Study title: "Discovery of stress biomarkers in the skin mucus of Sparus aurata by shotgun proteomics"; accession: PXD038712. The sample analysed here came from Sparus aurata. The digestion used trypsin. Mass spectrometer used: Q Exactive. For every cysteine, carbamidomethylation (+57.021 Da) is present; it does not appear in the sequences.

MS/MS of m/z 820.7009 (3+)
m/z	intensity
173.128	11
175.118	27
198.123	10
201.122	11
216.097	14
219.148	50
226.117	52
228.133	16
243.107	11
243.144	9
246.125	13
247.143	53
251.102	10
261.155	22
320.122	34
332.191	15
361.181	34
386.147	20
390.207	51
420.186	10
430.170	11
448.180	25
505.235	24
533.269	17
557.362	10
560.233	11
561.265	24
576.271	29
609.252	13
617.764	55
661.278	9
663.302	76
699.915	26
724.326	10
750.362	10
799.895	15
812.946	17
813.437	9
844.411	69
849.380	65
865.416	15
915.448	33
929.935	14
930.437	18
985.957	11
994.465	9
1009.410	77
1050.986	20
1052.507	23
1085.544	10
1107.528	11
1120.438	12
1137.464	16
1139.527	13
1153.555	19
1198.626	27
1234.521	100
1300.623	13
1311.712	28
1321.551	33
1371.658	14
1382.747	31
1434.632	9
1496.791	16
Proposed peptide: DGFAGIYSSQLSPQCWSADSQR (very strong, 99%)
Formula: C105H154N30O37S | Precursor error: -0.1 ppm | Backbone bonds with an ion: 15 of 21 | Protein match: Acylamino-acid-releasing enzyme (apeh, A0A671UZN5) | Organism: Sparus aurata | Observed mass: 2459.081 Da | Order not shown by the fragments: D1-F3, A4-G5, S8-Q10, S20-Q21
Labelled peaks:
173.128 internal LS-CO
175.118 y1
198.123 internal PQ-CO
201.122 internal LS
216.097 internal SQ
226.117 internal PQ
251.102 internal YS
320.122 b3
386.147 internal PQC
390.207 y3
420.186 a5
430.170 b5-H2O
448.180 b5
505.235 y4
533.269 a6
560.233 y9-H2O^2
561.265 b6
576.271 y5
609.252 y10-NH3^2
617.764 y10^2
661.278 y11^2
663.302 y6
724.326 b7
849.380 y7
1009.410 y8
1120.438 y9-NH3
1137.464 y9
1139.527 b11
1234.521 y10
1321.551 y11
1434.632 y12